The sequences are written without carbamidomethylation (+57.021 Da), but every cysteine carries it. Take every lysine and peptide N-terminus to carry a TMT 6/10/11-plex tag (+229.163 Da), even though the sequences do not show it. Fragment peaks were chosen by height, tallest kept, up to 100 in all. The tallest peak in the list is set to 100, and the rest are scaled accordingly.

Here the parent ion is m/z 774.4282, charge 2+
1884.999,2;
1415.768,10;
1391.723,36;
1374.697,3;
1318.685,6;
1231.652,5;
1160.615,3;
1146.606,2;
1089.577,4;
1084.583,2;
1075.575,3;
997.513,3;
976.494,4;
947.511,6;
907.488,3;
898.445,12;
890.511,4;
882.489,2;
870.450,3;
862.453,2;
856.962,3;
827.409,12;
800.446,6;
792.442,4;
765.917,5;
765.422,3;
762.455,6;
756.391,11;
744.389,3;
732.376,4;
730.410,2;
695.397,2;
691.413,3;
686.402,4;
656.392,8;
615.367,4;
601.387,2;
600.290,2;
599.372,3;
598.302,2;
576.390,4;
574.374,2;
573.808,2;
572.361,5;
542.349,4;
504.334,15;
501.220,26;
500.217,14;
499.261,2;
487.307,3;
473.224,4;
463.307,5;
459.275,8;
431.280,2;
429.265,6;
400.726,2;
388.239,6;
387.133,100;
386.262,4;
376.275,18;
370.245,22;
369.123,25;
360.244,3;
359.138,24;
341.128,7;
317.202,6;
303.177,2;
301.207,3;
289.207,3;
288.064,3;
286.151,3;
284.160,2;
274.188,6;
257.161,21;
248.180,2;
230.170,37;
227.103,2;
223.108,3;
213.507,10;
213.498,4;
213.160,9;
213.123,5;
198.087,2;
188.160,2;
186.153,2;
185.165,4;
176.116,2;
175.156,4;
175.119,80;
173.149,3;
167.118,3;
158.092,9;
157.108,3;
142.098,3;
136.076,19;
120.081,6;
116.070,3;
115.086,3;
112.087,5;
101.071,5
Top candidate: SAALNNFQAVQR
How sure: very high
Also possible: nothing close
Modified residues: only the fixed ones | Molecular formula: C64[13C]4H111N20[15N]O20 | Calculated mass: 1546.8419 Da | Precursor mass error: -0.0 ppm | Share of listed intensity explained: 29% | Bond coverage: 11 of 11 | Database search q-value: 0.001 | Source protein: Syntaxin-12 (STX12, Q86Y82) | Organism: Homo sapiens | Termini: one end was not made by the enzyme | Order not shown by the fragments: none
Fragment ions: 175.119 -> y1 | 303.177 -> y2 | 862.453 -> y7 | 976.494 -> y8 | 1089.577 -> y9 | 1160.615 -> y10 | 1231.652 -> y11 | 317.202 -> b1 | 388.239 -> b2 | 459.275 -> b3 | 572.361 -> b4 | 686.402 -> b5 | 800.446 -> b6 | 947.511 -> b7 | 1075.575 -> b8 | 1146.606 -> b9 | 157.108 -> y1-H2O | 158.092 -> y1-NH3 | 286.151 -> y2-NH3 | 289.207 -> a1 | 360.244 -> a2 | 431.280 -> a3 | 765.422 -> p-H2O++ | 765.917 -> p-NH3++ | 101.071 -> immonium Q | 112.087 -> immonium R-NH3 | 120.081 -> immonium F | 230.170 -> whole tag

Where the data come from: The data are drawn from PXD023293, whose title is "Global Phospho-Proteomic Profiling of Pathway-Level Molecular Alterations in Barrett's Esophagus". This one is from Homo sapiens. Recorded for this sample: material: esophageal biopsy; multiplexed: Barrett's esophagus, paired adjacent normal and non-Barrett's control biopsies. The enzyme used for digestion was trypsin. Measured on Q Exactive HF-X. Peaks come from MaxQuant's processed lists, in which most multiply charged fragments are given as 1+.